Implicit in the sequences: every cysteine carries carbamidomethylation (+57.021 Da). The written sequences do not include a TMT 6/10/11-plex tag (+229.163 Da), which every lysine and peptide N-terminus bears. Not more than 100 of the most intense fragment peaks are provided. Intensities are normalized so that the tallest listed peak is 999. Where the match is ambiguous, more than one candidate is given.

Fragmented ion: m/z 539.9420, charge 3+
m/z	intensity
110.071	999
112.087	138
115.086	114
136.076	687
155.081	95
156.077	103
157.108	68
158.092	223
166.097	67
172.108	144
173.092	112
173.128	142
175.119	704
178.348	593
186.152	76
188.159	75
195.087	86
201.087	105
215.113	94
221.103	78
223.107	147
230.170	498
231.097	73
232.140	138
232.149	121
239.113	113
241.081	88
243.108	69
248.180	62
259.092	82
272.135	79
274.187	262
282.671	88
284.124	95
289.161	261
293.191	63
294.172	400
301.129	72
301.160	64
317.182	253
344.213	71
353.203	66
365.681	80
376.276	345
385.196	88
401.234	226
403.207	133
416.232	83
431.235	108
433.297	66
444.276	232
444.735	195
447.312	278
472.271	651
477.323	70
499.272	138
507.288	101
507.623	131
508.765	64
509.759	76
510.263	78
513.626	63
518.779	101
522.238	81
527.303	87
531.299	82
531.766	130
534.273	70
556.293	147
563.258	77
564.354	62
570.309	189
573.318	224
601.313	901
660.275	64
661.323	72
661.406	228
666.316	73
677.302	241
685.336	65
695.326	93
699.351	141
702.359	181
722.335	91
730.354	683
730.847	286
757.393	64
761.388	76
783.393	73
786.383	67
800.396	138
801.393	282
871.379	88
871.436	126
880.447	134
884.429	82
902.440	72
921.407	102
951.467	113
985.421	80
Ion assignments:
y1 +R	175.12
y2 +G	232.14
y3 +G	289.16
y6(2+) +AGR[Methyl]	294.17
y9(2+) +ATE	444.74
y14(2+)	666.32
b2 +GG	344.21
b3 +G	401.23
b4 +A	472.27
b5 +E	601.31
b6 +E	730.35
b7 +A	801.39
b8 +T	902.44
y1-18	157.11
y1-17	158.09
y2-17	215.11
y3-17	272.14
y5-17	499.27
y6-17	570.31
y7-17	699.35
y8-17	800.40
y9-17	871.44
b8-18	884.43
b13-17(2+)	685.34
a4	444.28
a5	573.32
a6	702.36
R-17 immonium	112.09
tag ion	230.17
Leading candidate: GGGAEEATEAGR[Methyl]GGR
Confidence: 0.85
Formula: C61[13C]4H109N22[15N]O25
Matched intensity: 43%
Taxon: Homo sapiens
Measured neutral mass: 1616.804 Da
Order taken from the database: A10-R12

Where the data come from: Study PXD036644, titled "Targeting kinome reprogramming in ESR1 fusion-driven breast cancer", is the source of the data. Organisms in this study: Homo sapiens and Mus musculus. The study profiles proteome, phosphoproteome and enriched kinome of estrogen receptor-positive breast cancer patient-derived xenograft tumors, including ESR1 fusion-driven models, to find kinase reprogramming that could be targeted. Tumors were compared in multiplexed TMT experiments with deep fractionation and by targeted kinobead assays. The sample: material: patient-derived xenograft tumor; clinical group: ER-positive breast cancer; fraction: 04. Digestion of the proteins employed trypsin. For these measurements the instrument was LTQ Orbitrap and fragmentation was done by HCD.